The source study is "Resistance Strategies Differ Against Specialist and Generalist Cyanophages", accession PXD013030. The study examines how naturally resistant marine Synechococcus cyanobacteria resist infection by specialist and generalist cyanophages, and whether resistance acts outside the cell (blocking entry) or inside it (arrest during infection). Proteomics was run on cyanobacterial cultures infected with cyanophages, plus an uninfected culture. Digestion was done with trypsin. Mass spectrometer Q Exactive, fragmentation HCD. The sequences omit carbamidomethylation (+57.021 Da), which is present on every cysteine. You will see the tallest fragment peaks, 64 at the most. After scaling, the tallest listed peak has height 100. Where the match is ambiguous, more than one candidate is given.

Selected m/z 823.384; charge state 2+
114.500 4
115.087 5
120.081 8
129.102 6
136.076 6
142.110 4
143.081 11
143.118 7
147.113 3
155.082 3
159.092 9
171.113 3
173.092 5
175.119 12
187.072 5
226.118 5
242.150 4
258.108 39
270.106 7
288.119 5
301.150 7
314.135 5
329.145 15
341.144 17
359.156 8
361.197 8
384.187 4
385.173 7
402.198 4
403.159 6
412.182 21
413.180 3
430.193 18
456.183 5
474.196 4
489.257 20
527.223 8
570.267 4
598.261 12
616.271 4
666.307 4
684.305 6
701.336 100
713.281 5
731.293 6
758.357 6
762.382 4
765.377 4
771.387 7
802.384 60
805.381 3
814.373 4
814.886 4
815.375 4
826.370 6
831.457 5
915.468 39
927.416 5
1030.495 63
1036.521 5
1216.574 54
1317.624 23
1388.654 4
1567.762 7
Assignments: 115.087 a2; 143.081 b2; 155.082 AT-H2O internal; 159.092 imm(W); 173.092 AT internal; 175.119 y1; 187.072 AD internal; 258.108 b3; 270.106 DAT-H2O internal; 288.119 DAT internal; 301.150 a4; 314.135 TPD internal; 329.145 b4; 341.144 PDQ internal; 359.156 ADAT internal; 361.197 y2; 402.198 a5; 403.159 TWD internal; 412.182 b5-H2O; 430.193 b5; 474.196 DATW internal; 489.257 y3; 527.223 PDQW internal; 598.261 b6-H2O; 616.271 b6; 684.305 y5-NH3; 701.336 y5; 713.281 b7-H2O; 731.293 b7; 802.384 y6; 814.373 parent-H2O++; 826.370 b8-H2O; 915.468 y7; 927.416 b9-H2O; 1030.495 y8; 1216.574 y9; 1317.624 y10; 1388.654 y11
Proposed sequence: AADATWDLTPDQWR (confidence 99%)
Modified residues: none | Chemical formula: C73H104N20O24 | Matched intensity: 84% | Backbone bonds with an ion: 11 of 13 | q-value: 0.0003 | Neutral mass: 1644.753 Da | Order not shown by the fragments: P10-D11